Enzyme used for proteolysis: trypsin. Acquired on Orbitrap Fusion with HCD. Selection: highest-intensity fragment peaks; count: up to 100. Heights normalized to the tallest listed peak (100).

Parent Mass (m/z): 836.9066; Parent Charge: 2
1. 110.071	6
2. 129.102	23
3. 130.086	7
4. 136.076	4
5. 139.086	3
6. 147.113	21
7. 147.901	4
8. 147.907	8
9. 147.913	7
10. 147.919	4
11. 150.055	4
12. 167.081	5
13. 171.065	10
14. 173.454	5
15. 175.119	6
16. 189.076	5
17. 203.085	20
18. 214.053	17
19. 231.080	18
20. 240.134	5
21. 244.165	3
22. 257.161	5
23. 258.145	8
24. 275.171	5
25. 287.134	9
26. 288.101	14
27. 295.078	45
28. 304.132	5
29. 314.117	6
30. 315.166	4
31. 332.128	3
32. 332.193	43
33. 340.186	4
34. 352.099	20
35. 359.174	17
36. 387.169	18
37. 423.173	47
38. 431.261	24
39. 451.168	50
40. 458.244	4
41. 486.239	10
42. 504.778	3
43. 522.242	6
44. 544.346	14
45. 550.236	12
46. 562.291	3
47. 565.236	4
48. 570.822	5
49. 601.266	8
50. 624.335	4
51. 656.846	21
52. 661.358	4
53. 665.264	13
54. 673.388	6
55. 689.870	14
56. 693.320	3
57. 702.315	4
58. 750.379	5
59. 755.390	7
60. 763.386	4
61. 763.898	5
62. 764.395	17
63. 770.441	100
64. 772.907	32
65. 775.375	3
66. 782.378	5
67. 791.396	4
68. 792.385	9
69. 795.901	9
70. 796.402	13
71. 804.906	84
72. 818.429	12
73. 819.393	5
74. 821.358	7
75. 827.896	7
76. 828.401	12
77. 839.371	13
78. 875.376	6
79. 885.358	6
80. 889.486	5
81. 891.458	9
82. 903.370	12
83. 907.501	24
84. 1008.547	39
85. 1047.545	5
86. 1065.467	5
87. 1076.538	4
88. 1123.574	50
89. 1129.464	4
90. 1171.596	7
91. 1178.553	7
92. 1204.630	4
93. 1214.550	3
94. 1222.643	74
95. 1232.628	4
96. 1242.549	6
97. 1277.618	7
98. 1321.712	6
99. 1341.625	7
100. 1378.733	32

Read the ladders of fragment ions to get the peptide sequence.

The precursor sits at m/z 836.9066 with charge 2+, so the neutral mass is 1671.799 Da.

y ladder (C-terminus first), start = water + proton (19.018):
y1 147.113: +128.095 = K
y2 275.171: +128.058 = Q
y3 332.193: +57.022 = G
y4 431.261: +99.068 = V
y5 544.346: +113.085 = L/I
y6 673.388: +129.042 = E
y7 770.441: +97.053 = P
y8 907.501: +137.060 = H
y9 1008.547: +101.046 = T
y10 1123.574: +115.027 = D
y11 1222.643: +99.069 = V
y12 1321.712: +99.069 = V
y13 1378.733: +57.021 = G
Step from the last y ion to MH+: 294.07 = possibly M(+15.99) + M(+15.99)

b series | from N-terminus | start H+ (1.007):
b2 295.078: +294.071 = possibly M(+15.99) + M(+15.99)
b3 352.099: +57.021 = G
b4 451.168: +99.069 = V
b5 550.236: +99.068 = V
b6 665.264: +115.028 = D
b8 903.370: +238.106 = a gap (could be H + T, in either order)
b10 1129.464: +226.094 = a gap (could be E + P, in either order)
b11 1242.549: +113.085 = L/I
b12 1341.625: +99.076 = V
Subtract the last b ion from the whole peptide (MH+, less water): 313.17 = a gap, left open

Reading, N- to C-terminus: [294.071 Da]GVVDTHPELVGQK (unresolved stretches are given as masses). Each L may be isoleucine.

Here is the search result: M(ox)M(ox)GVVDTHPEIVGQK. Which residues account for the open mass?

294.071 Da is M(ox)M(ox), whose residues add up to 294.071.
The peptide's calculated mass is 1671.796 Da.

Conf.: 99%
Peak annotations: {"110.071": "immonium H", "129.102": "y1-H2O+", "130.086": "y1-NH3+", "147.113": "y1+", "231.080": "b2-CH4SO+", "257.161": "y2-H2O+", "258.145": "y2-NH3+", "275.171": "y2+", "288.101": "b3-CH4SO+", "295.078": "b2+", "304.132": "M(ox)GV internal", "315.166": "y3-NH3+", "332.193": "y3+", "340.186": "PEI internal", "352.099": "b3+", "387.169": "b4-CH4SO+", "423.173": "a4+", "431.261": "y4+", "451.168": "b4+", "486.239": "b5-CH4SO+", "504.778": "y9++", "522.242": "a5+", "544.346": "y5+", "550.236": "b5+", "562.291": "y10++", "565.236": "b10++", "601.266": "b6-CH4SO+", "624.335": "PEIVGQ internal", "661.358": "y12++", "665.264": "b6+", "673.388": "y6+", "689.870": "y13++", "702.315": "b7-CH4SO+", "763.386": "y14++", "770.441": "y7+", "804.906": "prec-CH4SO++", "827.896": "prec-H2O++", "828.401": "prec-H2O++ isotope", "839.371": "b8-CH4SO+", "875.376": "a8+", "885.358": "b8-H2O+", "889.486": "y8-H2O+", "903.370": "b8+", "907.501": "y8+", "1008.547": "y9+", "1065.467": "b10-CH4SO+", "1123.574": "y10+", "1129.464": "b10+", "1178.553": "b11-CH4SO+", "1204.630": "y11-H2O+", "1214.550": "a11+", "1222.643": "y11+", "1242.549": "b11+", "1277.618": "b12-CH4SO+", "1321.712": "y12+", "1341.625": "b12+", "1378.733": "y13+"}